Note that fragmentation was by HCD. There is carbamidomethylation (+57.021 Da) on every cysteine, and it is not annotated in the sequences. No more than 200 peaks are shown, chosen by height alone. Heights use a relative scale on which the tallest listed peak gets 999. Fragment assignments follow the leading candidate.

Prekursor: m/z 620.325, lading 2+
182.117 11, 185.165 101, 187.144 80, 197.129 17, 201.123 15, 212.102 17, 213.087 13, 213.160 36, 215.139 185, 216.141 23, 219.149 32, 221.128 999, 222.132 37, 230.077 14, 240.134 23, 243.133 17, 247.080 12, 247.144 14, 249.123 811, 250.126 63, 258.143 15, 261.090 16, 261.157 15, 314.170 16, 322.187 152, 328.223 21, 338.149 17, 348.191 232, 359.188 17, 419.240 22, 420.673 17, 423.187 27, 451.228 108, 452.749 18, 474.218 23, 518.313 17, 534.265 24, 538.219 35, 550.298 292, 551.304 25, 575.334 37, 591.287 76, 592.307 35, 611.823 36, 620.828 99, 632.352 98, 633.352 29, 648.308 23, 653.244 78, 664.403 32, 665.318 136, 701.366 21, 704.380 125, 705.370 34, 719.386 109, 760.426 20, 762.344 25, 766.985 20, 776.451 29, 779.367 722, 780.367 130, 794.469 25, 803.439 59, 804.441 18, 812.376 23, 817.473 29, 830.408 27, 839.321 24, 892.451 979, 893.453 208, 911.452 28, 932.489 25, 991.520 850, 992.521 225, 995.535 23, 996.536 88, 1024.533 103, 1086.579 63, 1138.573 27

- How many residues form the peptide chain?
  A total of 10 residues.

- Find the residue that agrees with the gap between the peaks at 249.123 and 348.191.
  With a residue mass of 99.068, valine (V) matches the gap of 99.068.

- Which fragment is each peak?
  y(2) +FR (322.187), y(3) +E (451.228), y(4) +V (550.298), y(5) +D (665.318), y(6) +N (779.367), y(7) +L (892.451), y(8) +V (991.520), b(2) +TF (249.123), b(3) +V (348.191), y(6)-NH3 (762.344), a(2) (221.128), internal VL-CO (185.165), internal VL (213.160), internal FV-CO (219.149), internal ND (230.077), internal FV (247.144), a(2) 13C (222.132), b(2) 13C (250.126), y(4) 13C (551.304), y(6) 13C (780.367), y(7) 13C (893.453), y(8) 13C (992.521)

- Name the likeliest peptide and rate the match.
  TFVLNDVEFR (confidence 99%)